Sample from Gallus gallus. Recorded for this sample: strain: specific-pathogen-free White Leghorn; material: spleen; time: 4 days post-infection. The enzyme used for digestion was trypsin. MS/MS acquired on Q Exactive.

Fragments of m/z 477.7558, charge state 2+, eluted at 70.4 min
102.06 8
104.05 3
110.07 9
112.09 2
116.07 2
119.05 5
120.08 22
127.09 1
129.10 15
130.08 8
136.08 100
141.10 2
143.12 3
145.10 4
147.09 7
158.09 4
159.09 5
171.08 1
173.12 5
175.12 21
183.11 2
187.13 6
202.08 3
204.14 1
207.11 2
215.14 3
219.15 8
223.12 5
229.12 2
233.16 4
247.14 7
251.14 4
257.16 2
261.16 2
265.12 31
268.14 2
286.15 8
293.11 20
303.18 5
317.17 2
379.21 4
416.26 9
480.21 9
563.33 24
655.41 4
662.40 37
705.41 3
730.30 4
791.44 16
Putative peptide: YEVFLQR (confidence 99%)
Modified residues: none | Formula: C45H67N11O12 | Monoisotopic mass: 953.4971 Da | Bonds covered: 6 of 6 | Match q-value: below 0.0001 | Source protein: Unconventional myosin-Ic (MYO1C, Q5ZLA6) | Position in protein: 633-639 | Protein's organism: Gallus gallus | Stretches of unproven order: none
Peak labels: 112.09 (immonium R-17), 120.08 (immonium F), 136.08 (immonium Y), 158.09 (y1-17), 175.12 (y1), 229.12 (internal EV), 233.16 (internal FL-28), 261.16 (internal FL), 265.12 (a2), 286.15 (y2-17), 293.11 (b2), 303.18 (y2), 416.26 (y3), 563.33 (y4), 662.40 (y5), 791.44 (y6)